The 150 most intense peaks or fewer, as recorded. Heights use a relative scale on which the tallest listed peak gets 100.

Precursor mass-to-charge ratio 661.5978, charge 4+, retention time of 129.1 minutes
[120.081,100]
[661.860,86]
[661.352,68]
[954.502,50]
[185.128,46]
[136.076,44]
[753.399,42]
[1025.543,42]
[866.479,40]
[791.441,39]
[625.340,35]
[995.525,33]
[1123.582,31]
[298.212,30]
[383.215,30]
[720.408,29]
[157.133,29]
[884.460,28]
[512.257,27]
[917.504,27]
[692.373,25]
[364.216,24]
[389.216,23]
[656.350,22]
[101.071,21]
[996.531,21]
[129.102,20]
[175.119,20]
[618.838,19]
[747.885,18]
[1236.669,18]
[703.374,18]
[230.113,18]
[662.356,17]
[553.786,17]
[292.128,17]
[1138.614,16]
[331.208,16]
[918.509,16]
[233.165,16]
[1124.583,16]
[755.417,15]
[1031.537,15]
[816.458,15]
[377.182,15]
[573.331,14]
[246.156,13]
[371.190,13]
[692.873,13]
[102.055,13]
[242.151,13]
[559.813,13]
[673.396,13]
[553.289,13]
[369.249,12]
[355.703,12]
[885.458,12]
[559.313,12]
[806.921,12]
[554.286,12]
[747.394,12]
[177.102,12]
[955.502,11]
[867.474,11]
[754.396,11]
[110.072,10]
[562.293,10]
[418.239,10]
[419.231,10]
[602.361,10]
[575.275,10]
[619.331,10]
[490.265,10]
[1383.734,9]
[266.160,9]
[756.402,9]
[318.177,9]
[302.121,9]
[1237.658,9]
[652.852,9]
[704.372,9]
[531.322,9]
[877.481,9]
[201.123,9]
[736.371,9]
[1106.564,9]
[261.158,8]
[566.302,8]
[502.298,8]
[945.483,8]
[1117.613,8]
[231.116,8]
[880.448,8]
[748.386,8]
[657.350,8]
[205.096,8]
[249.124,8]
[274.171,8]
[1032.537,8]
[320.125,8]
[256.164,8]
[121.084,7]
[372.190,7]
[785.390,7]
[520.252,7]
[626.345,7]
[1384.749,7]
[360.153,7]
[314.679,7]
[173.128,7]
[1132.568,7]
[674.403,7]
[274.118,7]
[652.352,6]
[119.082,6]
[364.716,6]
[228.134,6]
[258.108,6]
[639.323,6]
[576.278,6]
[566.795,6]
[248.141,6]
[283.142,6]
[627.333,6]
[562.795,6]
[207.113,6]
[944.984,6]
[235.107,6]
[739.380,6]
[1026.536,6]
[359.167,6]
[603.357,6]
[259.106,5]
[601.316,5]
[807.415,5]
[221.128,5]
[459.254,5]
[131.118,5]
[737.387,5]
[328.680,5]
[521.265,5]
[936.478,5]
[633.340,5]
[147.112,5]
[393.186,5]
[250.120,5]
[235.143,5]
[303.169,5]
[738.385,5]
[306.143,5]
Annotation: imm(Q) (101.071) | imm(E) (102.055) | imm(H) (110.072) | imm(F) (120.081) | imm(F) isotope (121.084) | imm(Y) (136.076) | y(1) (175.119) | int. FT-CO (221.128) | int. LN (228.134) | int. TQ (230.113) | int. LQ (242.151) | y(2) (246.156) | int. FT (249.124) | int. QE (258.108) | b(2) (266.160) | b(5)++ (328.680) | int. LQE (371.190) | int. LQE isotope (372.190) | int. NYV (377.182) | y(3) (383.215) | int. LNYV (490.265) | y(4) (512.257) | y(9)-H2O++ (553.289) | y(9)-NH3++ (553.786) | y(9)-NH3++ isotope (554.286) | y(9)++ (562.293) | y(9)++ isotope (562.795) | b(9)++ (566.795) | y(10)++ (618.838) | y(5) (625.340) | y(5) isotope (626.345) | b(5)-NH3 (639.323) | b(5) (656.350) | b(5) isotope (657.350) | y(11)++ (692.373) | y(11)++ isotope (692.873) | y(6)-NH3 (736.371) | y(12)-H2O++ (747.394) | y(12)-NH3++ (747.885) | y(12)-NH3++ isotope (748.386) | y(6) (753.399) | y(6) isotope (754.396) | b(6) (755.417) | y(12)++ (756.402) | y(13)++ (806.921) | y(7) (866.479) | y(14)++ (880.448) | b(7) (884.460) | b(7) isotope (885.458) | y(15)-NH3++ (936.478) | y(15)++ (944.984) | y(15)++ isotope (945.483) | y(8) (995.525) | y(8) isotope (996.531) | b(8) (1031.537) | b(8) isotope (1032.537) | y(9)-NH3 (1106.564) | y(9) (1123.582) | y(9) isotope (1124.583) | b(9) (1132.568) | y(10) (1236.669) | y(11) (1383.734) | y(11) isotope (1384.749)
Putative peptide: KHLNYVEFTQFLQELQLEHAR [0.99]
Modifications: none; Elemental formula: C121H183N33O34; Monoisotopic mass: 2642.3605 Da; Precursor mass error: +0.6 ppm; Cleavages seen: 17 of 20; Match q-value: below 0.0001; Source protein: Electrogenic aspartate/glutamate antiporter SLC25A12, mitochondrial (Slc25a12, Q8BH59); Residues: 143-163; Species: Mus musculus; Precursor neutral mass: 2642.362 Da
Likely interfering peptide: ALLAYAFALAGNK [z=2] - y(1) (147.112) | b(2) (185.128) | y(2) (261.158) | b(3) (298.212) | y(3) (318.177) | b(4) (369.249) | y(4) (389.216) | y(5) (502.298) | y(6) (573.331) | y(8) (791.441) | y(9) (954.502) | y(10) (1025.543)

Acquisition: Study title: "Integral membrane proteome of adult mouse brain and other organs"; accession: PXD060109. Derived from Mus musculus. Sample details: genotype: wild type; material: spleen; extract: integral membrane fraction (carbonate-extracted); time: adult. Protease for the digest: trypsin.